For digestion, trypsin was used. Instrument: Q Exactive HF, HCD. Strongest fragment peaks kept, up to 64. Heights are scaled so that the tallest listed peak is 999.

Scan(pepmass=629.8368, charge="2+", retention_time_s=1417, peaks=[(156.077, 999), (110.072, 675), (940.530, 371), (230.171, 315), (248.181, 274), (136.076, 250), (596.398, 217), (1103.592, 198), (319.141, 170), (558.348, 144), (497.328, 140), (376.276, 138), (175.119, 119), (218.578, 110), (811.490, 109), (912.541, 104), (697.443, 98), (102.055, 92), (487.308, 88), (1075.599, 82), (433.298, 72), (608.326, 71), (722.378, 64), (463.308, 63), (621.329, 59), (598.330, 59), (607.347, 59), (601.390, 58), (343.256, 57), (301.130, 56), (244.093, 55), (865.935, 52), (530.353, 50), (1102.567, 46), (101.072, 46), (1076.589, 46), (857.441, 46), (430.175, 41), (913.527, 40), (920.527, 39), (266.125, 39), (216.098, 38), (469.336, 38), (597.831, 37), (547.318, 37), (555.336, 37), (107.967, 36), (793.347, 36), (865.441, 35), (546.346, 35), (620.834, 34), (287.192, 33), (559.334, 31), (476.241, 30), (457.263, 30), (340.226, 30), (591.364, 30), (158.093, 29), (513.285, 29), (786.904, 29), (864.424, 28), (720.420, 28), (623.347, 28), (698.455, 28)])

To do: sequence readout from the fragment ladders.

The neutral mass of the precursor (m/z 629.8368, 2+) is 1257.659 Da.

Start at 1.007 (a proton) and follow the b series from the N-terminus:
b1 287.192: +286.185 = G with the terminal +229.16
b3 497.328: +210.136 = possibly L/I + P
b4 596.398: +99.070 = V
b5 697.443: +101.045 = T
b6 811.490: +114.047 = N
b7 940.530: +129.040 = E
b8 1103.592: +163.062 = Y
(MH+ - H2O) less the final b ion: 137.06 = H

That gives [TMT6plex]-G[gap 210.136]VTNEYH; these steps do not settle the rest.

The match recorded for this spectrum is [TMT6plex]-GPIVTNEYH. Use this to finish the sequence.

PI accounts for the 210.136 gap (calc. 210.137).
Calculated mass 1257.656 Da; observed 1257.659 Da.

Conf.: almost certain
Fragment matches:
y1 156.077
Imm-H 110.072
b7 940.530
cleaved tag 230.171
Imm-Y 136.076
b4 596.398
b8 1103.592
y2 319.141
b3 497.328
b6 811.490
a7 912.541
b5 697.443
Imm-E 102.055
a8 1075.599
precursor-NH3++ 621.329
y2-H2O 301.130
int. NE 244.093
y3-H2O 430.175
int. TN 216.098
a3 469.336
precursor-H2O++ 620.834
b1 287.192